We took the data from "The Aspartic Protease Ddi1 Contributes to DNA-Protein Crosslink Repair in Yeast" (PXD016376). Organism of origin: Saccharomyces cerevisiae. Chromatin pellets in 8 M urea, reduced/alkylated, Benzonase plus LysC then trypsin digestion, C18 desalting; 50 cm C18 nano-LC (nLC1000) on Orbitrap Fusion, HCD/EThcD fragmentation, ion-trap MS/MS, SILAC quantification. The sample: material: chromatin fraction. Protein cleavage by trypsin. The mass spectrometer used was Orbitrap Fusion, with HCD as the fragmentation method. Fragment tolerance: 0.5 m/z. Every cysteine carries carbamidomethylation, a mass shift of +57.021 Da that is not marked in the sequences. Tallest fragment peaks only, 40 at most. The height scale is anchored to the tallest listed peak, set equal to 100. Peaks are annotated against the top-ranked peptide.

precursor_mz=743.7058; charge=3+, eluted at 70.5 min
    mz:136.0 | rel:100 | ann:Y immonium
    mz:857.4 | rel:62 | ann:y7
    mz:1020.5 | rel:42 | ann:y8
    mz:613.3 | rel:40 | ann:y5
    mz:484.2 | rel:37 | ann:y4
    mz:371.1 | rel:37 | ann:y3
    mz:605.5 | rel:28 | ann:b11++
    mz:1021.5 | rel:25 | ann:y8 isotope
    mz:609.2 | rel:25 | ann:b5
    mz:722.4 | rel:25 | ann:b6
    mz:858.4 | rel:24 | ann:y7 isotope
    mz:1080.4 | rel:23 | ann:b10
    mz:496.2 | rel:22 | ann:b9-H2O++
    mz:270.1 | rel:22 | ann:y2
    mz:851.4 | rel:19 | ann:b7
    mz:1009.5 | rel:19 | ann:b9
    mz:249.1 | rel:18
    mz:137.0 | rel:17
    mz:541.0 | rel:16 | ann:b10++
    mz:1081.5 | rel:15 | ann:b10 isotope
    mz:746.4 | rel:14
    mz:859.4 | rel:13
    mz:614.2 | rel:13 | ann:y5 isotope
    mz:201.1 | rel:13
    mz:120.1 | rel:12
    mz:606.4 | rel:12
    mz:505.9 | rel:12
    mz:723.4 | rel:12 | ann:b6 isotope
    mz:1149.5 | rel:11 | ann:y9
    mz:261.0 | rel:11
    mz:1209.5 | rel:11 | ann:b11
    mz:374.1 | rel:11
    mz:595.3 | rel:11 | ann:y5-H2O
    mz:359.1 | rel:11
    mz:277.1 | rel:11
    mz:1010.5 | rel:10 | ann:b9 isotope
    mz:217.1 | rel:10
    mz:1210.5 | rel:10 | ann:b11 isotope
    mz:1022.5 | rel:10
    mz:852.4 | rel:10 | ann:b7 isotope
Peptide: ILNHMIETGAEYIMELTDK(+8) [high]
Elemental formula: C91[13C]6H157N21[15N]2O32S2; Precursor mass error: +0.3 ppm; Share of listed intensity explained: 79%; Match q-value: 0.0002; Order taken from the database: I1-M5, T8-G9, I13-M14, D18-K19